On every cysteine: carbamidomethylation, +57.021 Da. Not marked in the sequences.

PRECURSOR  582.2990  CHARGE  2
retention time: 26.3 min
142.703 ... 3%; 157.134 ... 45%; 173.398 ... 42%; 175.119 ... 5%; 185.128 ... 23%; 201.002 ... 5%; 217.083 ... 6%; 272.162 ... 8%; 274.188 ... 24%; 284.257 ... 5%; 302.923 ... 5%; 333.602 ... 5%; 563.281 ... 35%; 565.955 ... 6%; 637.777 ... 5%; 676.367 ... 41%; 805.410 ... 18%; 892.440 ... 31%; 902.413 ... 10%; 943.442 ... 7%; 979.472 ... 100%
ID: ALSSQ[+0.9840]LSSDVR (confidence 99%)
Elemental formula: C47H82N14O20
Theoretical neutral mass: 1162.5830 Da
Mass error: +0.4 ppm
Matched intensity: 78%
Source protein: Uncharacterized protein (FEAC_26860, A0A0D8FRK7)
Organism: Ferrimicrobium acidiphilum
Assigned peaks: y9 979.472, a2 157.134, y6 676.367, y5 563.281, y8 892.440, y2 274.188, b2 185.128, y7 805.410, b3 272.162, int SQ[+0.9840] 217.083, y1 175.119

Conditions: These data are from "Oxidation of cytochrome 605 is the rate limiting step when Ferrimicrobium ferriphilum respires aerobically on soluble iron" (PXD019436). The sample was taken from Ferrimicrobium acidiphilum DSM 19497. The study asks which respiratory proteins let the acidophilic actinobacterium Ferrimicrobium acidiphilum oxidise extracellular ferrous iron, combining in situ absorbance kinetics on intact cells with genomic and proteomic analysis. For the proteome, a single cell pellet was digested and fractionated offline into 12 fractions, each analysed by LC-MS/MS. Recorded for this sample: run type: fraction series; strain: DSM 19497; material: cells; fraction: basic reverse phase fraction 04. The peptides result from digestion with trypsin. The instrument in this experiment was Orbitrap Fusion; ions were fragmented by HCD.